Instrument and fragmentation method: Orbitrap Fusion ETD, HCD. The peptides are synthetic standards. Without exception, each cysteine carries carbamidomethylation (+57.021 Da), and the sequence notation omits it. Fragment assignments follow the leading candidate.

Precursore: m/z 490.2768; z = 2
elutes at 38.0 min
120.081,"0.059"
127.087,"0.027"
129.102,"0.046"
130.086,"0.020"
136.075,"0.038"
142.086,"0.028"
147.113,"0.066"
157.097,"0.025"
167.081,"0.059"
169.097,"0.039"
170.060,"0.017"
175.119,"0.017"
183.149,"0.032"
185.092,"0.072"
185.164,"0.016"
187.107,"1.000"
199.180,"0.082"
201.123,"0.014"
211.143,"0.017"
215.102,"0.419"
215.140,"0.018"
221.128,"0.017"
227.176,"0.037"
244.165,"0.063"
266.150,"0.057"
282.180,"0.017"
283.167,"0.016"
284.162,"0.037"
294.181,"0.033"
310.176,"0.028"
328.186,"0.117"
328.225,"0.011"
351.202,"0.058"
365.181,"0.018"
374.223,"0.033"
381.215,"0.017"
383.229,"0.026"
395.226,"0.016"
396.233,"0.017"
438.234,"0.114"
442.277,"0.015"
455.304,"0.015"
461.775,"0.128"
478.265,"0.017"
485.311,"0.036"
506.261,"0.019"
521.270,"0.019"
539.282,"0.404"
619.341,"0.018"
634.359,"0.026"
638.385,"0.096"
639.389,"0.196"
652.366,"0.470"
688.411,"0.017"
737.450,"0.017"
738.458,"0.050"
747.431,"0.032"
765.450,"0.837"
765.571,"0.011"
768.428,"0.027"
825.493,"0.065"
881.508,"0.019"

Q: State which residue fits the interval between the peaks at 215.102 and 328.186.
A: Here the gap is 113.084, a match for leucine or isoleucine (L/I) with its residue mass of 113.084.

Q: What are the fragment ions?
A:
* 147.113 = y1 +K
* 294.181 = y2 +F
* 351.202 = y3 +G
* 438.234 = y4 +S
* 539.282 = y5 +T
* 652.366 = y6 +L
* 765.450 = y7 +L
* 383.229 = y7(2+)
* 215.102 = b2 +DV
* 328.186 = b3 +L
* 129.102 = y1-H2O
* 130.086 = y1-NH3
* 521.270 = y5-H2O
* 634.359 = y6-H2O
* 374.223 = y7-H2O(2+)
* 310.176 = b3-H2O
* 187.107 = a2
* 199.180 = int(LL-CO)
* 215.140 = int(LT)
* 227.176 = int(LL)
* 328.225 = int(LLT)
* 120.081 = Imm-F

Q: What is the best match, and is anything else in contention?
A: DVLLTSGFK [0.99]

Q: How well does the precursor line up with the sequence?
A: By calculation the m/z is 490.2766, which means an error of +0.5 ppm.